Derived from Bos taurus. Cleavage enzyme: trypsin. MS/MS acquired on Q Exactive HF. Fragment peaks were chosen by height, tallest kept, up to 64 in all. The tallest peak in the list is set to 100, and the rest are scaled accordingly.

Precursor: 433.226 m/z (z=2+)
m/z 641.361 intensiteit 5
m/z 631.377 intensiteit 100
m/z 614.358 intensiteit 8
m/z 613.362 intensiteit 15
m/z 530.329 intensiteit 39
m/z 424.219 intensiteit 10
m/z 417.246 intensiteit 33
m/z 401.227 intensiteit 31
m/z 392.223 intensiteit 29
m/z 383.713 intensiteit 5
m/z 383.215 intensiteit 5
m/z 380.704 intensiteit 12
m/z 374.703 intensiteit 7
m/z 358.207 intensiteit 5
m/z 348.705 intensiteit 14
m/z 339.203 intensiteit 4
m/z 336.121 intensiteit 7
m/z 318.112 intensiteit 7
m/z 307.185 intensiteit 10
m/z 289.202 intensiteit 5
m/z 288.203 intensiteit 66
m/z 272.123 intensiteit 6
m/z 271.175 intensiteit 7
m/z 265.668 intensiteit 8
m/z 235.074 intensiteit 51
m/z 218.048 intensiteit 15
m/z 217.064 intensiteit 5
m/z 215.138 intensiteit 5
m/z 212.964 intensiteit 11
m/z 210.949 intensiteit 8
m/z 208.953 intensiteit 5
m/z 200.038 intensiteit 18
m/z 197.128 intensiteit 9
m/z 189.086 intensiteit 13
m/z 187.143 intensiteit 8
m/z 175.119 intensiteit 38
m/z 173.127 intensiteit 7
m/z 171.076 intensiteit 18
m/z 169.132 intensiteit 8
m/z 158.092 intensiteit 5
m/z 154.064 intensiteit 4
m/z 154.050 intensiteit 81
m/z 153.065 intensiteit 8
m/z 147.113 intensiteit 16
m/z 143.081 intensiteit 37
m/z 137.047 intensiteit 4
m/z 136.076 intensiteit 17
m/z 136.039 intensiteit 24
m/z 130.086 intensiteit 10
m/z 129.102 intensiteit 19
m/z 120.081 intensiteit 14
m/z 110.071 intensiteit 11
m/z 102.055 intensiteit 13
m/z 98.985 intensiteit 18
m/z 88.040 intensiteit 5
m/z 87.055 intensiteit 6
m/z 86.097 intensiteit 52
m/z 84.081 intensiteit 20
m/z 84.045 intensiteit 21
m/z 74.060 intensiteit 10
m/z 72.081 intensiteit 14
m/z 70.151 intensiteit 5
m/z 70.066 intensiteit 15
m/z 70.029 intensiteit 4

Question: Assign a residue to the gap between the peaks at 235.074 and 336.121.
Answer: The step is 101.047; threonine (T) has residue mass 101.048 and matches it.

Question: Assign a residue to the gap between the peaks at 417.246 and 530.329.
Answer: That is a gap of 113.083, so it matches leucine or isoleucine (L/I) (residue mass 113.084).

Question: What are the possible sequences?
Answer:
- SM[Oxidation]TLEIR 0.99

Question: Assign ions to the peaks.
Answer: 175.119 -> y1 | 288.203 -> y2 | 417.246 -> y3 | 530.329 -> y4 | 265.668 -> y4^2 | 631.377 -> y5 | 235.074 -> b2 | 336.121 -> b3 | 158.092 -> y1-NH3 | 271.175 -> y2-NH3 | 613.362 -> y5-H2O | 307.185 -> y5-H2O^2 | 380.704 -> y6-H2O^2 | 171.076 -> b2-CH4SO | 217.064 -> b2-H2O | 272.123 -> b3-CH4SO | 318.112 -> b3-H2O | 401.227 -> precursor-CH4SO^2 | 424.219 -> precursor-H2O^2 | 187.143 -> int. TL-CO | 197.128 -> int. TL-H2O | 215.138 -> int. TL | 74.060 -> Imm-T | 84.045 -> Imm-E-H2O | 86.097 -> Imm-L/I | 102.055 -> Imm-E